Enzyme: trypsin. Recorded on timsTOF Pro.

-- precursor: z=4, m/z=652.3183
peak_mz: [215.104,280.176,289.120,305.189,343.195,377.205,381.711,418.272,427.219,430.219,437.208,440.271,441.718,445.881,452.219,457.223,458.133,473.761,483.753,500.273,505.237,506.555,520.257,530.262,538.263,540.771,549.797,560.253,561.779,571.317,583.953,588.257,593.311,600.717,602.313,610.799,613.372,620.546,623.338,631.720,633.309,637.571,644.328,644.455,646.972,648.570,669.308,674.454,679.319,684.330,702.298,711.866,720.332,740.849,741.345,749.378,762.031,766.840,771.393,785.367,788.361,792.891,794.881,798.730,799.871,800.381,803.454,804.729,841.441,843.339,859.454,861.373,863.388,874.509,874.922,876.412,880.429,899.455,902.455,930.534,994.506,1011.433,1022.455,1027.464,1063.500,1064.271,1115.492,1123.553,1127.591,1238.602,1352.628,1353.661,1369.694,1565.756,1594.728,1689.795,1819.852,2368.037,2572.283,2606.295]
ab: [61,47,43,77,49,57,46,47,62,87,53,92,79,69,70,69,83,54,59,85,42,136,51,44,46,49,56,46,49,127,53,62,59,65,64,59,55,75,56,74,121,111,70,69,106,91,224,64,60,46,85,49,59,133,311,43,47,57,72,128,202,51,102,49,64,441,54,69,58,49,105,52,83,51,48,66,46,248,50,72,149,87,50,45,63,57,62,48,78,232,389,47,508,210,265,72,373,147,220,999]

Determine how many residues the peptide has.
It contains 22 residues.

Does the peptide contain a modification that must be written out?
The answer is no.

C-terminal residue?
The residue is lysine (K).

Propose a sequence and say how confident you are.
GHLETIHAYTNDQNLVDNMHRK
Conf.: very high, 99%

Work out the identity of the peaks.
440.271 y3, 571.317 y4, 800.381 y6, 899.455 y7, 457.223 y11^3, 792.891 y13^2, 804.729 y20^3, 437.208 b4, 538.263 b5, 859.454 b8, 430.219 b8^2, 1123.553 b10, 1352.628 b12, 740.849 b13^2, 1594.728 b14, 679.319 b18^3, 441.718 y7-NH3^2, 994.506 y8-H2O, 520.257 b5-H2O, 841.441 b8-H2O, 610.799 b11-NH3^2, 1689.795 b15-H2O, 280.176 a3

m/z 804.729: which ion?
The peak at m/z 804.729 belongs to y20^3, i.e. the last 20 residues (LETIHAYTNDQNLVDNMHRK), charge 3+.

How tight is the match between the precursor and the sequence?
The theoretical m/z is 652.3187, which gives an error of -0.6 ppm.